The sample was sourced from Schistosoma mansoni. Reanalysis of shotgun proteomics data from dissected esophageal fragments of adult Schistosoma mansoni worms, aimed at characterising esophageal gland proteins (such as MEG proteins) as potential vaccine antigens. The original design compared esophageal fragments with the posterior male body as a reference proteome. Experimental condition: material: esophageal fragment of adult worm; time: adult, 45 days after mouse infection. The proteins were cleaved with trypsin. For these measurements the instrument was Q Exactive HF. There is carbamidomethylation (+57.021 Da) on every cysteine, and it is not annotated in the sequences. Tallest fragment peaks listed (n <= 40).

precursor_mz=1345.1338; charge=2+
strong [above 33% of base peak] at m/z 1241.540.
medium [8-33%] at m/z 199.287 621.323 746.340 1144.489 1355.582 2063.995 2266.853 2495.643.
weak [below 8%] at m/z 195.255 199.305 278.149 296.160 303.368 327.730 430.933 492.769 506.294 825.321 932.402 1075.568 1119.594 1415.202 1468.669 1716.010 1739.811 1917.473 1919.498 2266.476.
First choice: DVDPPTPLDSALLNPPDADYSYSAR (90%)
PTMs: none
Chemical formula: C118H177N29O43
Precursor mass error: -0.9 ppm
Matched intensity: 59%
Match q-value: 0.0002
Protein: Putative p30 dbc protein (G4VSY1)
Organism: Schistosoma mansoni
Residues whose order the peaks leave open: D1-D9, S10-L12, P16-D17, A18-D19, Y20-R25
Interpreted peaks:
m/z 746.340: y6
m/z 932.402: y8
m/z 1144.489: y10
m/z 1241.540: y11
m/z 1355.582: y12
m/z 1468.669: y13
m/z 1739.811: y16
m/z 278.149: internal PPT-H2O
m/z 296.160: internal PPT
m/z 506.294: internal PPTPL
m/z 621.323: internal PPTPLD